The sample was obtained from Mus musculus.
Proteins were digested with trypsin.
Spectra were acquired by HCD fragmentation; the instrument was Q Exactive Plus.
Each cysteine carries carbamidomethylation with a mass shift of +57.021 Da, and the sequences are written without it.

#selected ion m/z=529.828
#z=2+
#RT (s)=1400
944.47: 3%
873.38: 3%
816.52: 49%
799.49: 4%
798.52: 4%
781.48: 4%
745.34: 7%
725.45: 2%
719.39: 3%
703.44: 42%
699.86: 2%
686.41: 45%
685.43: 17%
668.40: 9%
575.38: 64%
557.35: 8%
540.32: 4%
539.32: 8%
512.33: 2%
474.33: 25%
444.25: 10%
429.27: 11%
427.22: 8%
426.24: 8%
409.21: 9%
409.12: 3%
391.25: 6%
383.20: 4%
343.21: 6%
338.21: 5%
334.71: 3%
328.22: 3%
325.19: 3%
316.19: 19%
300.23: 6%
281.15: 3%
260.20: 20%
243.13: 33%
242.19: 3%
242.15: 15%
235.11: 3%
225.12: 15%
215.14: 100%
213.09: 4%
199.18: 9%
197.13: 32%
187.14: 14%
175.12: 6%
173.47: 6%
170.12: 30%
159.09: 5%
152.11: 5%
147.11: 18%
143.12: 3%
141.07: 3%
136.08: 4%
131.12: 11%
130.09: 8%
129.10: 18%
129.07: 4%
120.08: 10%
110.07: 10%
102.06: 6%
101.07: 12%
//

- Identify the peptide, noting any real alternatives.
  ELLQTK[+86.0368]LK [90%]

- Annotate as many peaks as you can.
  imm Q	101.07
a1	102.06
y1-H2O	129.10
y1-NH3	130.09
y1	147.11
a2	215.14
b2-H2O	225.12
internal LQ	242.15
y2-H2O	242.19
b2	243.13
y2	260.20
internal TK[+86.0368]	316.19
a3	328.22
b3-H2O	338.21
y5-H2O²⁺	343.21
internal QTK[+86.0368]-H2O	426.24
internal TK[+86.0368]L	429.27
internal QTK[+86.0368]	444.25
y3	474.33
y4	575.38
y5-H2O	685.43
y5-NH3	686.41
y5	703.44
y6-H2O	798.52
y6-NH3	799.49
y6	816.52

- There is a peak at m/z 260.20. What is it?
  The peak at m/z 260.20 is y2: the last 2 residues (LK), charge 1+.

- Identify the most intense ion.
  m/z 215.14 is identified as a2, representing the first 2 residues (EL), charge 1+, minus CO.